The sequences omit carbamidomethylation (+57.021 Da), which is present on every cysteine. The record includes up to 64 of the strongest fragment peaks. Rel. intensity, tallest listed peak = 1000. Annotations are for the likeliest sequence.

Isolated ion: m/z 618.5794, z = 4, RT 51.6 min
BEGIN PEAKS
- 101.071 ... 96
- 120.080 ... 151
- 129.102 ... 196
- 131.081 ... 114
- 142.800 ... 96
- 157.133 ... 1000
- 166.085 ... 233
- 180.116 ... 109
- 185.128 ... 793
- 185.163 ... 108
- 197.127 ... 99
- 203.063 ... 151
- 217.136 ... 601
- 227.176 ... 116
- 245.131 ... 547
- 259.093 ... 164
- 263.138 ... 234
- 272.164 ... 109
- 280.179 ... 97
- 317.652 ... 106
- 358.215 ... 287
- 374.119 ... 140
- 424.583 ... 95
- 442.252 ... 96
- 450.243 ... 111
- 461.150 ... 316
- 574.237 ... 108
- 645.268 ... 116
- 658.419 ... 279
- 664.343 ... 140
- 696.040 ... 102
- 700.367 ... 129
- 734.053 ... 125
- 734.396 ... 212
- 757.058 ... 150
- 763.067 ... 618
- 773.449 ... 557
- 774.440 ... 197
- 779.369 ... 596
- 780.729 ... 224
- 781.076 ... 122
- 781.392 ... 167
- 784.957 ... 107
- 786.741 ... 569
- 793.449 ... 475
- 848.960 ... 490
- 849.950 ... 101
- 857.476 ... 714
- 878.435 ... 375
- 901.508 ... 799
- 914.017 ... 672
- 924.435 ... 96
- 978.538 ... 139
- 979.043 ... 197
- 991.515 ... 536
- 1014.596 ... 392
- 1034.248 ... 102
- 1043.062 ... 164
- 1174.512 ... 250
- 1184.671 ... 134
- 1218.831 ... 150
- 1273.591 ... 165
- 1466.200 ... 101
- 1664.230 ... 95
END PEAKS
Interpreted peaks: y5+ = 658.42, y6+ = 773.45, y7+ = 901.51, y8+ = 1014.60, y14++ = 793.45, y15++ = 857.48, y16++ = 914.02, y17++ = 978.54, y18++ = 1043.06, y19+++ = 734.05, y20+++ = 763.07, y21+++ = 786.74, b2+ = 185.13, b3+ = 272.16, b6+ = 645.27, b21+++ = 780.73, y7-H2O++ = 442.25, y15-NH3++ = 848.96, a2+ = 157.13, int(EE) = 259.09, int(DEE) = 374.12, int(SDEE) = 461.15, immonium Q = 101.07, y17++ M+1 = 979.04
Top candidate: IASDEEIQGTKDAVIQDLERKL, high
Modified residues: none
Calculated monoisotopic mass: 2470.2915 Da
Mass error: -1.2 ppm
Backbone bonds with an ion: 13 of 21
Protein: Palladin (PALLD, Q8WX93)
Position in protein: 891-912
Species: Homo sapiens

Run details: Source species: Homo sapiens. Fragmentation technique: HCD.